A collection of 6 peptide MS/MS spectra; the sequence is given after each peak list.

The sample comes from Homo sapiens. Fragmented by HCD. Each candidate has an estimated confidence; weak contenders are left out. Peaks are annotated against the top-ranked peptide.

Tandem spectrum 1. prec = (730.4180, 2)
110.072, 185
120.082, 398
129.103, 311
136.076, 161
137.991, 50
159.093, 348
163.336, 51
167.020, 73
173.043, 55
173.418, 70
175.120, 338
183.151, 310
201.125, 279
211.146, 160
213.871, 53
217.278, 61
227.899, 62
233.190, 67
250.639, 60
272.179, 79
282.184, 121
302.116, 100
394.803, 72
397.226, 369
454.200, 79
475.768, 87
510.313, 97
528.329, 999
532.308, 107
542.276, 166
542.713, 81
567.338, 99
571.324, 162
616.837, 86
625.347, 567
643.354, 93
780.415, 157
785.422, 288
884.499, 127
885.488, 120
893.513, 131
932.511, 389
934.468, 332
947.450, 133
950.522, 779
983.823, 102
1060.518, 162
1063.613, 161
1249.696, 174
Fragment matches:
528.33  y4
950.52  y8
625.35  y10^2
932.51  b8
397.23  b3
159.09  Imm-W
175.12  y1
183.15  a2
110.07  Imm-H
1249.70  y10
1063.61  y9
211.15  b2
780.42  y6
893.51  y7
532.31  y9^2
567.34  b5
510.31  b4
643.35  y5
475.77  y8^2
616.84  y10-NH3^2
Rank 1: PIWIGLHDPQKR, near certain
Theoretical neutral mass: 1458.8096 Da
Precursor error: +8.1 ppm
Share of listed intensity explained: 59%
Protein match: Regenerating islet-derived protein 4 (REG4, Q9BYZ8)
Protein positions: 91-102
Residues the ladder does not order: P1-I2, P9-K11

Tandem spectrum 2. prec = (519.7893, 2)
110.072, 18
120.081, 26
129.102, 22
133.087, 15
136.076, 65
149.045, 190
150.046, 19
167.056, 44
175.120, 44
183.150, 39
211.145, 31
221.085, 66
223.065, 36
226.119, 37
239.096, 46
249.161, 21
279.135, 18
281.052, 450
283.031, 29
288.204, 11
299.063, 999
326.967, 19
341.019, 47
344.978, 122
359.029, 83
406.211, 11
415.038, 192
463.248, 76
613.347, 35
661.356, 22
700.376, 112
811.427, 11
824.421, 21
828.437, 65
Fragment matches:
700.38  y6
463.25  y8^2
828.44  y7
175.12  y1
183.15  a2
613.35  y5
211.15  b2
110.07  Imm-H
406.21  y7-NH3^2
288.20  y2
Rank 1: LPQSSTHIR, very likely
Theoretical neutral mass: 1037.5618 Da
Precursor error: +2.2 ppm
Share of listed intensity explained: 15%
Protein match: Mediator of RNA polymerase II transcription subunit 14 (MED14, O60244)
Protein positions: 907-915
Residues the ladder does not order: S5-H7

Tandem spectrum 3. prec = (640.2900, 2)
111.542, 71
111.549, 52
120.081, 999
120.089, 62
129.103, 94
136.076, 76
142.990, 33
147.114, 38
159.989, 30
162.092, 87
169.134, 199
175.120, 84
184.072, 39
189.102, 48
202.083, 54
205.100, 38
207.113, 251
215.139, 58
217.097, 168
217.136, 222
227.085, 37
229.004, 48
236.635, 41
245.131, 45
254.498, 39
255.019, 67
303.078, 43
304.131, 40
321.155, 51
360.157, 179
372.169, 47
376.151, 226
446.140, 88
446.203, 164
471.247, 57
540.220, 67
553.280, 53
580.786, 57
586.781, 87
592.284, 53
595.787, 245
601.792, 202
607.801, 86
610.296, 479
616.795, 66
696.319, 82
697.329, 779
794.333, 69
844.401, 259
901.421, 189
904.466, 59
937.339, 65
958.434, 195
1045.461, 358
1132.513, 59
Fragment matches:
120.08  Imm-F
697.33  y7
610.30  y6
1045.46  y11
844.40  y8
207.11  a2
958.43  y10
901.42  y9
217.10  b2-H2O
175.12  y1
1132.51  y12
202.08  internal-SGG
553.28  y5
592.28  y6-H2O
304.13  b3-H2O
184.07  internal-SGG-H2O
205.10  internal-GF
Rank 1: FSSGGFSGGSFSR, near certain
Theoretical neutral mass: 1278.5629 Da
Precursor error: +2.0 ppm
Share of listed intensity explained: 55%
Protein match: Keratin, type I cytoskeletal 10 (KRT10, P13645)
Protein positions: 47-59
Residues the ladder does not order: G9-S12

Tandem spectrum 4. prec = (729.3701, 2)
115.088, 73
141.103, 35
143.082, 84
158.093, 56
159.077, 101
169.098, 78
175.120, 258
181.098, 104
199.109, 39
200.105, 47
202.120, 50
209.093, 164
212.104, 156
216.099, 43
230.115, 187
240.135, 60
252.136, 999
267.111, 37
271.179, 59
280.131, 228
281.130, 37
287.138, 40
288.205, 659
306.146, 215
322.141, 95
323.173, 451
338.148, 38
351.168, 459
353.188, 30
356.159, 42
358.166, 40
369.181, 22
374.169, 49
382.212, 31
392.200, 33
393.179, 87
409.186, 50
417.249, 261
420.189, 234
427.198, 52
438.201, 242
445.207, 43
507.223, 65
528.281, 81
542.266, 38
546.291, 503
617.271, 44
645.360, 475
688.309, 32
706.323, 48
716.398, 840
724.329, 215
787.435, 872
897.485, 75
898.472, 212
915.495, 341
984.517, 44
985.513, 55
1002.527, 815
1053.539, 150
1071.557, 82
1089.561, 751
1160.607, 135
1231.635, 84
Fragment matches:
787.44  y7
716.40  y6
1002.53  y9
1089.56  y10
288.21  y2
546.29  y4
645.36  y5
351.17  b4-H2O
915.50  y8
417.25  y3
175.12  y1
438.20  b5-H2O
280.13  b3-H2O
724.33  b8-H2O
898.47  y8-NH3
230.12  internal-AAS
209.09  b2-H2O
212.10  internal-AAS-H2O
1160.61  y11
159.08  internal-AS
143.08  internal-AA
1231.64  y12
1071.56  y10-H2O
528.28  y4-H2O
169.10  internal-PA
897.49  y8-H2O
115.09  internal-AA-CO
240.14  internal-PAA
271.18  y2-NH3
158.09  y1-NH3
985.51  y9-H2O 13C
374.17  internal-ASSQ
200.11  internal-QA
984.52  y9-H2O
216.10  internal-SQ
287.14  internal-SQA
358.17  internal-VEE
199.11  a2
141.10  internal-PA-CO
369.18  b4
Rank 1: EPAASSQAAVEELR, near certain
Theoretical neutral mass: 1456.7158 Da
Precursor error: +6.8 ppm
Share of listed intensity explained: 75%
Protein match: SH3 domain-containing kinase-binding protein 1 (SH3KBP1, Q96B97)
Protein positions: 600-613
Residues the ladder does not order: E1-P2

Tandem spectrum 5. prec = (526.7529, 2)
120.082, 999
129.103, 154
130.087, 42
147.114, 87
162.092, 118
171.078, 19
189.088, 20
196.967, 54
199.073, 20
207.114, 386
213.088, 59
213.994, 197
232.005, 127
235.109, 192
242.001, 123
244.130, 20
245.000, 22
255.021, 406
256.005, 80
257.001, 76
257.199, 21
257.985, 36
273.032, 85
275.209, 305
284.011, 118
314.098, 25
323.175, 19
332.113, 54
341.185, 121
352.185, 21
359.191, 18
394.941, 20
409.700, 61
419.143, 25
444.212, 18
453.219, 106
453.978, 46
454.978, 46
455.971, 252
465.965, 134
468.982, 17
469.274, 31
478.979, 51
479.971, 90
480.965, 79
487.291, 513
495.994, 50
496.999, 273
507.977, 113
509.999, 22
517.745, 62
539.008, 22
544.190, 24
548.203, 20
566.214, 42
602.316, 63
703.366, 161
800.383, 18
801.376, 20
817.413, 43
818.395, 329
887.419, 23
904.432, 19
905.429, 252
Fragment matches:
120.08  Imm-F
487.29  y4
207.11  a2
818.40  y7
275.21  y2
905.43  y8
235.11  b2
703.37  y6
129.10  y1-H2O
341.19  internal-PDK
453.22  y8^2
147.11  y1
602.32  y5
517.75  precursor-H2O^2
409.70  y7^2
213.09  internal-DP
332.11  internal-N(deam)TD
130.09  y1-NH3
566.21  b5
469.27  y4-H2O
419.14  internal-SN(deam)TD
314.10  internal-N(deam)TD-H2O
887.42  y8-H2O
257.20  y2-H2O
352.19  y6^2
548.20  b5-H2O
244.13  internal-DK
801.38  y7-NH3
800.38  y7-H2O
444.21  y8-H2O^2
Rank 1: FSN(deam)TDPDKK, near certain
Theoretical neutral mass: 1051.4822 Da
Precursor error: +8.6 ppm
Share of listed intensity explained: 60%
Protein match: Endoribonuclease LACTB2 (LACTB2, Q53H82)
Protein positions: 275-283
Residues the ladder does not order: P6-D7

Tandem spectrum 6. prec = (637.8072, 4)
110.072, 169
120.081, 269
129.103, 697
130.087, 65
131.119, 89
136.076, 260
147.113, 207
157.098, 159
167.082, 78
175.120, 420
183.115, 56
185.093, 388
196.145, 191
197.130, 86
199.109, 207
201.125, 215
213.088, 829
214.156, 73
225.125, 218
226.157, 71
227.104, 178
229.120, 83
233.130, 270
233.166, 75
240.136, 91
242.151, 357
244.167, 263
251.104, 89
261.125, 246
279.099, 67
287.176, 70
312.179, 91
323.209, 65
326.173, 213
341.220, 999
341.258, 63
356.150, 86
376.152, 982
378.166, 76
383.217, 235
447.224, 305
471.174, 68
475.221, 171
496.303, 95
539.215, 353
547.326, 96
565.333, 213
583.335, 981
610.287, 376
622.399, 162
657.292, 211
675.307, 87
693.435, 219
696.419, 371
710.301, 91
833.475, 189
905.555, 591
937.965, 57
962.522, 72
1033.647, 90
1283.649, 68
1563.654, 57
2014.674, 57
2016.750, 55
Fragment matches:
583.34  y5
213.09  b2
175.12  y1
185.09  a2
696.42  y6
120.08  Imm-F
383.22  y3
326.17  b3
657.29  b6-H2O
833.48  y7
110.07  Imm-H
496.30  y4
312.18  y2
675.31  b6
356.15  internal-PEE
962.52  y8
471.17  internal-PEED
Rank 1: PDIFDSPSPEEDKEEHISLAHR, near certain
Theoretical neutral mass: 2547.1878 Da
Precursor error: +4.7 ppm
Share of listed intensity explained: 33%
Protein match: SH3 domain-containing kinase-binding protein 1 (SH3KBP1, Q96B97)
Protein positions: 504-525
Residues the ladder does not order: P1-D2, F4-S6, P7-E14